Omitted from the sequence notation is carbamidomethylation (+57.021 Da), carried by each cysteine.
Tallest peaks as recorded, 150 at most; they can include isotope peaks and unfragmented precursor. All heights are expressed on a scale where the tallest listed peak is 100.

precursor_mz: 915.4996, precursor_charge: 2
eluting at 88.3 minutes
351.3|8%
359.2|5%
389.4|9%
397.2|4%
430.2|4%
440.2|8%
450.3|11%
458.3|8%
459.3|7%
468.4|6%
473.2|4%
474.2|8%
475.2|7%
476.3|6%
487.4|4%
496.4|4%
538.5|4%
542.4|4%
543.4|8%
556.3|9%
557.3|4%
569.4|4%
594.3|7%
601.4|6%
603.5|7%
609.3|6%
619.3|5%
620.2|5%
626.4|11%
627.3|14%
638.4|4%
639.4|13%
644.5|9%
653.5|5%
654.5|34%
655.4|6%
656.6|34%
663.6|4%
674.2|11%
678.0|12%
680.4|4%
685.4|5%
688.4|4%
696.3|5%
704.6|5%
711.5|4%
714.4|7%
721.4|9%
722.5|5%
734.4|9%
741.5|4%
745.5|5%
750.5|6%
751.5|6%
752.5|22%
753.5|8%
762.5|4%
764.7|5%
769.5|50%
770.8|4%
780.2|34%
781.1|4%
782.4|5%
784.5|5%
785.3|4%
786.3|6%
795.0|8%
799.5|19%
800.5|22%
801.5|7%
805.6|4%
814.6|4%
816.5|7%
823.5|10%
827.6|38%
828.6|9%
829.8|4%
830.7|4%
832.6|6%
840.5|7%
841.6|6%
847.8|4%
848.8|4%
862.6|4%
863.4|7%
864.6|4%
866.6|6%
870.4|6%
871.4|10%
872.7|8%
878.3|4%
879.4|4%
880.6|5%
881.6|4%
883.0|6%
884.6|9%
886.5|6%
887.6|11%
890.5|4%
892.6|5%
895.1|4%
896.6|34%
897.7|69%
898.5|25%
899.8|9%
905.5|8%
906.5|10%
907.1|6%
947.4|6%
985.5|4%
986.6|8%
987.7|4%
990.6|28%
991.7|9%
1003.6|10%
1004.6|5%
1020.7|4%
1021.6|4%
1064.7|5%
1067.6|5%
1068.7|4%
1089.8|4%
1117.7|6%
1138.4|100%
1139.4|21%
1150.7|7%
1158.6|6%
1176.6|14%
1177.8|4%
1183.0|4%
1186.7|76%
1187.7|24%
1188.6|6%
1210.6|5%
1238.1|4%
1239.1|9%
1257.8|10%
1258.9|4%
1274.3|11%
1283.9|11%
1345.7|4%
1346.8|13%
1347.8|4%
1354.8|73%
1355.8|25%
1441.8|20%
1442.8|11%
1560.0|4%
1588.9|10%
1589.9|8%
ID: QLFSPAPVYPELEIAR
Estimated probability: 99%
Other candidates: none
Calculated mass: 1828.9723 Da | Precursor mass error: +6.7 ppm | Share of listed intensity explained: 32% | Neutral mass: 1828.985 Da | Cleavage: one end was not made by the enzyme | Order taken from the database: Q1-L2, P10-E11, L12-E13, I14-R16
Assignments: 359.2 = y3, 389.4 = b3, 458.3 = b4-H2O, 476.3 = b4, 556.3 = b5-NH3, 601.4 = y5, 626.4 = b6-H2O, 627.3 = b6-NH3, 644.5 = b6, 678.0 = y12 2+, 721.4 = y13 2+, 741.5 = b7, 823.5 = b8-NH3, 827.6 = y7, 828.6 = y7 M+1, 840.5 = b8, 906.5 = precursor-H2O 2+, 986.6 = b9-NH3, 987.7 = b9-NH3 M+1, 990.6 = y8, 991.7 = y8 M+1, 1003.6 = b9, 1004.6 = b9 M+1, 1186.7 = y10, 1187.7 = y10 M+1, 1257.8 = y11, 1258.9 = y11 M+1, 1354.8 = y12, 1355.8 = y12 M+1, 1441.8 = y13, 1442.8 = y13 M+1, 1588.9 = y14, 1589.9 = y14 M+1

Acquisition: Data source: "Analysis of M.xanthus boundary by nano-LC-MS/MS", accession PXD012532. The sample material stems from Myxococcus xanthus DK 1622. The sample: strain: DK1622; material: colony cells from interaction zone; medium: CTT agar (1.5%); pairing: wild type with wild type (non-boundary); genotype: wild type. enzyme=trypsin. Spectra were recorded on LTQ Orbitrap Velos using CID fragmentation. The fragment scans are low resolution (about ±0.5 m/z).